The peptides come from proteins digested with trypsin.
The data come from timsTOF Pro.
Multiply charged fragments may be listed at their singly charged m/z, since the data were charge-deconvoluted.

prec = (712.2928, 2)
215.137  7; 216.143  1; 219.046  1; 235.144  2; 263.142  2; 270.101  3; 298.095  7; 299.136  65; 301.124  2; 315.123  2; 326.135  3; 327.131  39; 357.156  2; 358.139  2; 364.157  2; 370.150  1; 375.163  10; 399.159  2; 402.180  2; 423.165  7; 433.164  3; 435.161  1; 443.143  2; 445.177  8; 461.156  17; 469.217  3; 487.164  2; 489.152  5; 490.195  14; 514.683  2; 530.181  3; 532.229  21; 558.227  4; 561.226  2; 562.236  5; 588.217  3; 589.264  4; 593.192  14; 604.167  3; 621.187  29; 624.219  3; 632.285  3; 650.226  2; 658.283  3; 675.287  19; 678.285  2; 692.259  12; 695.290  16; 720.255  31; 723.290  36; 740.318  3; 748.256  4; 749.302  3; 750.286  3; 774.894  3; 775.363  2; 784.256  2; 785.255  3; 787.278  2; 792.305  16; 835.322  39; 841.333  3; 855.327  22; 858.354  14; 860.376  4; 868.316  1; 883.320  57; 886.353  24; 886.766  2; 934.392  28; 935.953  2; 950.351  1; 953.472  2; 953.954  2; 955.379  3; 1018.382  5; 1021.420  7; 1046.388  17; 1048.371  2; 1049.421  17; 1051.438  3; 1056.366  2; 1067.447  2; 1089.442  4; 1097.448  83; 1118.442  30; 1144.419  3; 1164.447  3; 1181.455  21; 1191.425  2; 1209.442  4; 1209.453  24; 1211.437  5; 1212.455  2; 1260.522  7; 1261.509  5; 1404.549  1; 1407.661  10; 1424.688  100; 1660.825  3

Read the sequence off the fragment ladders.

At charge 2+, a precursor m/z of 712.2928 gives a neutral mass of 1422.571 Da.

Take water plus a proton (19.018) as the start and read the y series from the C-terminus:
y2 215.137: +196.119 = a mass that would fit P + V
y3 375.163: +160.026 = C(+57.02)
y5 675.287: +300.124 = a mass that would fit H + Y, or N + W
y6 835.322: +160.035 = C(+57.02)
y7 934.392: +99.070 = V
y8 1097.448: +163.056 = Y
y9 1260.522: +163.074 = Y
The gap from the last y ion to the whole peptide (MH+) is 163.06, which corresponds to Y

Take a proton (1.007) as the start and read the b series from the N-terminus:
b2 327.131: +326.124 = maybe Y + Y
b3 490.195: +163.064 = Y
b4 589.264: +99.069 = V
b5 749.302: +160.038 = C(+57.02)
b6 886.353: +137.051 = H
b7 1049.421: +163.068 = Y
b8 1209.453: +160.032 = C(+57.02)
Last b ion to MH+ minus water: 196.11 = a mass that would fit P + V

Together the steps give YYYVC[Carbamidomethyl]HYC[Carbamidomethyl]<gap 196.119>, with each open stretch written as its mass.

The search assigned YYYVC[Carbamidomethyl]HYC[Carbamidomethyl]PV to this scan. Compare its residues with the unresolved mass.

196.119: PV, 196.121 by calculation
Peptide mass: 1422.574 Da (calculated).

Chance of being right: 0.99
Labelled peaks:
y(2)+ 215.14
y(2)+ isotope 216.14
a(2)+ 299.14
b(2)+ 327.13
y(3)-H2O+ 357.16
y(3)+ 375.16
int. YVC[Carbamidomethyl] 423.17
int. C[Carbamidomethyl]HY 461.16
b(3)+ 490.20
b(4)+ 589.26
int. C[Carbamidomethyl]HYC[Carbamidomethyl] 621.19
y(5)+ 675.29
b(5)+ 749.30
y(6)+ 835.32
a(6)+ 858.35
b(6)+ 886.35
y(7)+ 934.39
a(7)+ 1021.42
b(7)+ 1049.42
y(8)+ 1097.45
a(8)+ 1181.46
b(8)-H2O+ 1191.43
b(8)+ 1209.45
y(9)+ 1260.52